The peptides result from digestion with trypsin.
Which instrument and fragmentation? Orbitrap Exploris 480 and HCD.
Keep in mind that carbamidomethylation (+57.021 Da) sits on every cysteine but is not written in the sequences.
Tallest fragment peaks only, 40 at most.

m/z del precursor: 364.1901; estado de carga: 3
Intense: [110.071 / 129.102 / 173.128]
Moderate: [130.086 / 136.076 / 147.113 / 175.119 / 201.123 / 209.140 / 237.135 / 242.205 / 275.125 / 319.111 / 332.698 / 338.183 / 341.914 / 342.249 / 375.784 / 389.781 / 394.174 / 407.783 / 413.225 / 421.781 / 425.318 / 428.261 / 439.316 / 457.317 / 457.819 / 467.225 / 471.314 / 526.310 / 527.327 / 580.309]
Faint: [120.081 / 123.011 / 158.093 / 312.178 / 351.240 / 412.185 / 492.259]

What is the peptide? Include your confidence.
HHHVIEYR
Assignment confidence: 99%

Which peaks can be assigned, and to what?
110.071 -> immonium H, 175.119 -> y1, 136.076 -> immonium Y, 394.174 -> b3-H2O, 580.309 -> y4, 338.183 -> y2, 467.225 -> y3, 275.125 -> b2, 158.093 -> y1-NH3, 412.185 -> b3

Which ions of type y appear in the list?
y1, y2, y3 and y4.